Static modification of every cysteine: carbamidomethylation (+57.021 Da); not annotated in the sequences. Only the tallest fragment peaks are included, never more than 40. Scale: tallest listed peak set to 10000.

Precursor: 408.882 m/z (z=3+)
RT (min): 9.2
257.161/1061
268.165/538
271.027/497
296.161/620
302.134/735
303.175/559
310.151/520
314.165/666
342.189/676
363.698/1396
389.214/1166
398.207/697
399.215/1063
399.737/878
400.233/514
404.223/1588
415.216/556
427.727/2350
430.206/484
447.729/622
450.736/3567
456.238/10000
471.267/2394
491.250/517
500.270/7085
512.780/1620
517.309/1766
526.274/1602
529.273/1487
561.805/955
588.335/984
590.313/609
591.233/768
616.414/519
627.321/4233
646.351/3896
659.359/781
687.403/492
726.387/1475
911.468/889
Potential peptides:
1. EALGGAVTHNQK, 0.99
PTMs: none
Formula: C51H85N17O18
Calculated mass: 1223.6258 Da
Matched intensity: 47%
Backbone bonds with an ion: 8 of 11
What each peak is: {"y(3) +NQK": 389.214, "y(4) +H": 526.274, "y(5) +T": 627.321, "y(5)^2": 314.165, "y(6) +V": 726.387, "y(6)^2": 363.698, "y(7)^2 +A": 399.215, "y(8)^2 +G": 427.727, "y(9) +G": 911.468, "y(9)^2": 456.238, "y(10)^2 +L": 512.780, "y(10)^3": 342.189, "y(2)-18": 257.161, "y(9)-17^2": 447.729, "b(3)-18": 296.161}
Apparently also in the isolation window: TAELTGAR, 2+, precursor 409.72. Ions: b(3) 302.134, y(3) 303.175, y(4) 404.223, b(4) 415.216, y(5) 517.309, y(6) 646.351

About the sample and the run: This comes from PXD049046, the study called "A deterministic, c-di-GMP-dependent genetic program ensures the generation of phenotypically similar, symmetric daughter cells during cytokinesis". The sample material stems from Myxococcus xanthus. The sample: material: cells; treatment: biotin 100 µM and cephalexin 35 µg/ml; time: 4 h; medium: 1% CTT liquid medium; extract: streptavidin enrichment of biotinylated proteins, on-bead tryptic digest. Digestion: trypsin. Mass spectrometer: Orbitrap Exploris 480. Fragmentation method: HCD.